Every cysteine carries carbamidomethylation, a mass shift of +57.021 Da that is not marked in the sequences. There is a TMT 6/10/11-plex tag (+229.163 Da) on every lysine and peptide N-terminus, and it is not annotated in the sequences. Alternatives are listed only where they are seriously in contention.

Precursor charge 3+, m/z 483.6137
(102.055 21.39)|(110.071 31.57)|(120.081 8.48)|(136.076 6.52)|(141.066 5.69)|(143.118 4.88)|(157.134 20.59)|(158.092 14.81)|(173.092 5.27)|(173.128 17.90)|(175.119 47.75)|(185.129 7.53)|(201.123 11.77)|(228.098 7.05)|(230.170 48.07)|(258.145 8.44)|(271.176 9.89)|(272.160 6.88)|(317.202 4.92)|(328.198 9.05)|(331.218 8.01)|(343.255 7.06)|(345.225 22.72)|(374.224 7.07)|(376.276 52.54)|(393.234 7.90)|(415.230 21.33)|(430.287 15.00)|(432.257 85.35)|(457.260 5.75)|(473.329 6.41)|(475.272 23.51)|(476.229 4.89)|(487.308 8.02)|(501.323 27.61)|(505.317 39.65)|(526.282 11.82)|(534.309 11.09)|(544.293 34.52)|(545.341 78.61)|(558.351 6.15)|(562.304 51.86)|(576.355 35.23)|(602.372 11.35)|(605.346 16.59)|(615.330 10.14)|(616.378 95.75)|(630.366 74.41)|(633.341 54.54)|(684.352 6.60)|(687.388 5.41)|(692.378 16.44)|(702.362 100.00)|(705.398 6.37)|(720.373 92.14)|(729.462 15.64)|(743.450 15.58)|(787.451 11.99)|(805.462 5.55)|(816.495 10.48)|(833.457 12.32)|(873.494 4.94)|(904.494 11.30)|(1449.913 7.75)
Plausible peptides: {"SGTSASLAISGLR": 0.99}
Chemical formula: C58[13C]4H110N17[15N]O21
Calculated monoisotopic mass: 1447.8197 Da
Precursor mass error: -0.3 ppm
Bond coverage: 11 of 12
Protein match: Immunoglobulin lambda variable 1-47 (IGLV1-47, P01700)
Position in protein: 87-99
Species: Homo sapiens
Order taken from the database: G11-L12
Labelled peaks: 157.134 is int. LA-CO; 158.092 is y1-NH3; 173.128 is int. SL-CO; 175.119 is y1; 185.129 is int. LA; 201.123 is int. SL; 230.170 is cleaved tag; 258.145 is int. ISG; 271.176 is y2-NH3; 272.160 is int. ASL; 317.202 is b1; 328.198 is y3-NH3; 345.225 is y3; 374.224 is b2; 415.230 is y4-NH3; 432.257 is y4; 457.260 is b3-H2O; 475.272 is b3; 534.309 is a4; 544.293 is b4-H2O; 545.341 is y5; 562.304 is b4; 605.346 is a5; 615.330 is b5-H2O; 616.378 is y6; 633.341 is b5; 692.378 is a6; 702.362 is b6-H2O; 720.373 is b6; 729.462 is y7; 805.462 is a7; 816.495 is y8; 833.457 is b7; 904.494 is b8

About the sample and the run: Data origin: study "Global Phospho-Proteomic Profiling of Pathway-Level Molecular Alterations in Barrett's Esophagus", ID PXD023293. This one is from Homo sapiens. Sample conditions: material: esophageal biopsy; multiplexed: Barrett's esophagus, paired adjacent normal and non-Barrett's control biopsies. Digestion of the proteins employed trypsin. The instrument was Q Exactive HF-X. The peak lists were processed by MaxQuant, which moves fragments of known charge to their 1+ m/z.